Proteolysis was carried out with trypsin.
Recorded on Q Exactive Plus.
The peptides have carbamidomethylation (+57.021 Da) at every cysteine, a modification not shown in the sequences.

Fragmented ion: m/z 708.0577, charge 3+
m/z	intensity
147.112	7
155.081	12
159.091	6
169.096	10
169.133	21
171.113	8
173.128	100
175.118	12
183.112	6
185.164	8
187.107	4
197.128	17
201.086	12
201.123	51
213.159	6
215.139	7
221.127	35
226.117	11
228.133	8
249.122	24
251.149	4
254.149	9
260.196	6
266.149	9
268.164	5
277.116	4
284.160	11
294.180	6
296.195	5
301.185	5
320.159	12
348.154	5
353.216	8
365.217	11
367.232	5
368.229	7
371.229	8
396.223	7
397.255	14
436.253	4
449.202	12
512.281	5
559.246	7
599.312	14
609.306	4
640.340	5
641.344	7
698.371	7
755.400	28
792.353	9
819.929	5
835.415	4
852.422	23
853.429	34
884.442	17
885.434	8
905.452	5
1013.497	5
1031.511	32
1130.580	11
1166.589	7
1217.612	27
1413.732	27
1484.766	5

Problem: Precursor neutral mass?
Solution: Using (m/z − 1.00728) × 3, the mass is 2121.151 Da.

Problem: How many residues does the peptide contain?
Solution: 21 residues.

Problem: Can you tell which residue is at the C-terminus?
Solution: Lysine [K].

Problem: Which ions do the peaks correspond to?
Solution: 147.112 = y1 +K | 260.196 = y2 +L | 397.255 = y3 +H | 512.281 = y4 +D | 599.312 = y5 +S | 755.400 = y7 +GV | 884.442 = y8 +E | 1031.511 = y9 +F | 1130.580 = y10 +V | 1217.612 = y11 +S | 609.306 = y11^2 | 1413.732 = y13 +PV | 1484.766 = y14 +A | 819.929 = y16^2 +GP | 641.344 = y19^3 +LGL | 201.123 = b2 +TV | 371.229 = b4 +LG | 1013.497 = y9-H2O | 183.112 = b2-H2O | 296.195 = b3-H2O | 353.216 = b4-H2O | 173.128 = a2 | 155.081 = GP internal | 169.096 = PA internal | 169.133 = PV-CO internal | 171.113 = LG internal | 185.164 = VL-CO internal | 187.107 = VS internal | 197.128 = PV internal | 213.159 = VL internal | 226.117 = GPA internal | 228.133 = GLG internal | 249.122 = FE-CO internal | 251.149 = HL internal | 266.149 = PAP internal | 268.164 = LGP internal | 277.116 = FE internal | 284.160 = PVS internal | 365.217 = PAPV internal

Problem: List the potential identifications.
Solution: TVLGLGPAPVSVFEGVSDHLK
Match confidence: 99%
Competing matches: none